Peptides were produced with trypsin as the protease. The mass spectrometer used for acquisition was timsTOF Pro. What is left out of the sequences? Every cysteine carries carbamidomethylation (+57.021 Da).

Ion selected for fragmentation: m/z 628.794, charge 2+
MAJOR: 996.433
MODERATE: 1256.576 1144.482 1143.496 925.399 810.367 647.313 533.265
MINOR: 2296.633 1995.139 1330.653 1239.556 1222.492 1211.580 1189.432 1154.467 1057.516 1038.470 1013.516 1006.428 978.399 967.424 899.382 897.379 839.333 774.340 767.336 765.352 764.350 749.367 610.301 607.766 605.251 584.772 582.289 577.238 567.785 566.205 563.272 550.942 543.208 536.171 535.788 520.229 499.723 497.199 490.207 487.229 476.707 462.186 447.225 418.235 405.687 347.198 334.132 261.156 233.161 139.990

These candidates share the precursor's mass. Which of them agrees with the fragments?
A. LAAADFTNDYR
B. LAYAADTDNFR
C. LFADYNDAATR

The answer is C, LFADYNDAATR.

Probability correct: 99%
Assignments:
* 233.161 = a2
* 261.156 = b2
* 347.198 = y3
* 405.687 = y7^2
* 418.235 = y4
* 447.225 = b4
* 490.207 = y9-17^2
* 497.199 = int(FADY)
* 533.265 = y5
* 647.313 = y6
* 810.367 = y7
* 839.333 = b7
* 925.399 = y8
* 996.433 = y9
* 1143.496 = y10
* 1256.576 = p